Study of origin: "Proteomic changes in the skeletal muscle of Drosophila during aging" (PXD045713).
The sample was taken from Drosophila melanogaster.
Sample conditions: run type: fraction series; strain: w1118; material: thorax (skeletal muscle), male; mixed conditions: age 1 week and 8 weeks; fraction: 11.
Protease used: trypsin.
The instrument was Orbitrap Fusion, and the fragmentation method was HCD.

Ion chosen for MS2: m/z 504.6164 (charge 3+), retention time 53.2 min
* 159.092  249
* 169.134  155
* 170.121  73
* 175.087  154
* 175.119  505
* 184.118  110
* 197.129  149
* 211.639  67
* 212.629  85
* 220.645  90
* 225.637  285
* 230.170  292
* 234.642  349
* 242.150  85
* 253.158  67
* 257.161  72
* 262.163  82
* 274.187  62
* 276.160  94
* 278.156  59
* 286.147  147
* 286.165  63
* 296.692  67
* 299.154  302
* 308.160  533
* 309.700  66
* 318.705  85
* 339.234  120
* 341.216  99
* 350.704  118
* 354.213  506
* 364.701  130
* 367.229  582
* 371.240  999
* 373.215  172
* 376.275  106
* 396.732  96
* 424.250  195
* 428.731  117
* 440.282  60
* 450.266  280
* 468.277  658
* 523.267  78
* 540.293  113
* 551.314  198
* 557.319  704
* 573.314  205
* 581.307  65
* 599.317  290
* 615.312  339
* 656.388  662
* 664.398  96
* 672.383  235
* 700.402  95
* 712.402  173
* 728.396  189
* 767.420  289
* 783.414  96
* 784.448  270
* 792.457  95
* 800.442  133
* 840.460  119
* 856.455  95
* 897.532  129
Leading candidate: [TMT6plex]-HTM[Oxidation]LQVWPVR
Confidence: 0.99
PTMs: a TMT 6/10/11-plex tag on the N-terminus and oxidation on M3
Formula: C66[13C]4H111N18[15N]O16S
Theoretical neutral mass: 1510.8281 Da
Matched intensity: 77%
Bond coverage: 9 of 9
Observed mass: 1510.827 Da
Fragment matches:
159.092  imm W
169.134  internal-PV-CO
175.119  y1+
184.118  b1++
197.129  internal-PV
225.637  b2-H2O++
230.170  cleaved tag
234.642  b2++
242.150  internal-LQ
257.161  y2-NH3+
274.187  y2+
299.154  b3-H2O++
308.160  b3++
339.234  a1+
341.216  internal-LQV
354.213  y3-NH3+
364.701  b4++
367.229  b1+
371.240  y3+
428.731  b5++
440.282  a2+
450.266  b2-H2O+
468.277  b2+
540.293  y4-NH3+
551.314  b3-CH4SO+
557.319  y4+
573.314  y9++
615.312  b3+
656.388  y5+
664.398  b4-CH4SO+
700.402  a4+
728.396  b4+
767.420  y6-NH3+
784.448  y6+
792.457  b5-CH4SO+
856.455  b5+
897.532  y7+